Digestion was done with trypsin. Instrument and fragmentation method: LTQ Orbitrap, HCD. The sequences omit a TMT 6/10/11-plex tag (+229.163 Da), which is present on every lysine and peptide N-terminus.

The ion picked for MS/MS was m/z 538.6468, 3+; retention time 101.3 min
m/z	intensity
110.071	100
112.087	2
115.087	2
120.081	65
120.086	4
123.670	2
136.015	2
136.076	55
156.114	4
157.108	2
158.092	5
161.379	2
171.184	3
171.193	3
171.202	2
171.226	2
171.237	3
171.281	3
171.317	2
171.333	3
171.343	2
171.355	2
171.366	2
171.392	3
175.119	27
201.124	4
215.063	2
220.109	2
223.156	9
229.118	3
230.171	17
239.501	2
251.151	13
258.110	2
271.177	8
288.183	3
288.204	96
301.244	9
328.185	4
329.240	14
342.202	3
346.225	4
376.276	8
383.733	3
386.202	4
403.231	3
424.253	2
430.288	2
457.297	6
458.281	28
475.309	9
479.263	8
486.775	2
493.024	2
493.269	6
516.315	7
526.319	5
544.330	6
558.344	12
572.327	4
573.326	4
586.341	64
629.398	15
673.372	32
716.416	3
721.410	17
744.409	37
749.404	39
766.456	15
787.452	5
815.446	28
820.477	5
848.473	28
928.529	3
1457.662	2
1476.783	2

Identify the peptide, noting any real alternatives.
VEQYVHLLDIR
Confidence: very strong
Other possibilities: none close

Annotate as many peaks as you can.
110.07 = H immonium; 288.20 = y2; 586.34 = b3; 136.08 = Y immonium; 749.40 = b4; 458.28 = b2; 848.47 = b5; 175.12 = y1; 721.41 = a4; 230.17 = whole tag; 766.46 = y6; 629.40 = y5; 329.24 = b1; 251.15 = int HL; 558.34 = a3; 223.16 = int HL-CO; 301.24 = a1; 479.26 = int HLLD; 271.18 = y2-NH3; 516.32 = y4; 493.27 = b6 2+; 158.09 = y1-NH3; 820.48 = a5; 201.12 = int LD-CO; 386.20 = y3-NH3; 342.20 = int LLD; 383.73 = y6 2+; 403.23 = y3; 229.12 = int LD; 258.11 = int EQ; 430.29 = a2; 112.09 = R-NH3 immonium; 157.11 = y1-H2O

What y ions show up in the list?
y1, y2, y3, y4, y5 and y6.